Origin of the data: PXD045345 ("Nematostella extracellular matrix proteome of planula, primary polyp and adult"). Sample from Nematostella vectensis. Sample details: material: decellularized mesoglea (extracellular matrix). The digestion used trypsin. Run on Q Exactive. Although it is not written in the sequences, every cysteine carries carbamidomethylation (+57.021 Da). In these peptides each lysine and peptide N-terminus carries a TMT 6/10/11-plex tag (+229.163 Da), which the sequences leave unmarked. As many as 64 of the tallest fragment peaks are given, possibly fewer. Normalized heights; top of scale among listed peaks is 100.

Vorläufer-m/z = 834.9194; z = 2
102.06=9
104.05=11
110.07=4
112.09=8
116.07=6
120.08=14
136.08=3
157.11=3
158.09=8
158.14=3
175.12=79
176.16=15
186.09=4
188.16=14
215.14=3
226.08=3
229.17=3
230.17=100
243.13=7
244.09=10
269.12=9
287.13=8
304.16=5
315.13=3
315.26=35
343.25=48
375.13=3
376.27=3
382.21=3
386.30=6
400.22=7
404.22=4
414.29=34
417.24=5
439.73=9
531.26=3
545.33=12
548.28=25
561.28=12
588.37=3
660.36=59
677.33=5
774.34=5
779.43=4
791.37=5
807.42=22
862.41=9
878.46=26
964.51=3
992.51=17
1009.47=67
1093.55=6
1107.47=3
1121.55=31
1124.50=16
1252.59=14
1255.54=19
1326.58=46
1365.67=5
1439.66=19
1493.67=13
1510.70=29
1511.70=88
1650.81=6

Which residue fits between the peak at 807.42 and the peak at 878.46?
The spacing comes out at 71.04. That corresponds to alanine (A), residue mass 71.04.

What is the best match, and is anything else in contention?
1. LAMDFANEMLER (very strong)

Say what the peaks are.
[(102.06, "immonium E"), (104.05, "immonium M"), (112.09, "immonium R-NH3"), (120.08, "immonium F"), (157.11, "y1-H2O"), (158.09, "y1-NH3"), (175.12, "y1"), (186.09, "internal AN"), (215.14, "internal LE-CO"), (226.08, "internal NE-H2O"), (230.17, "tag ion"), (243.13, "internal LE"), (244.09, "internal NE"), (287.13, "y2-NH3"), (304.16, "y2"), (315.13, "internal ANE"), (315.26, "a1"), (343.25, "b1"), (375.13, "internal NEM"), (386.30, "a2"), (400.22, "y3-NH3"), (414.29, "b2"), (417.24, "y3"), (531.26, "y4-NH3"), (545.33, "b3"), (548.28, "y4"), (660.36, "b4"), (677.33, "y5"), (774.34, "y6-NH3"), (779.43, "a5"), (791.37, "y6"), (807.42, "b5"), (862.41, "y7"), (878.46, "b6"), (964.51, "a7"), (992.51, "b7"), (1009.47, "y8"), (1093.55, "a8"), (1107.47, "y9-NH3"), (1121.55, "b8"), (1124.50, "y9"), (1252.59, "b9"), (1255.54, "y10"), (1326.58, "y11"), (1365.67, "b10")]

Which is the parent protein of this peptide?
Aminotransferase class I/classII large domain-containing protein (NEMVEDRAFT_v1g113623, A7SCT4), residues 351 to 362.

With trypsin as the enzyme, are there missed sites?
Missed cleavages: none.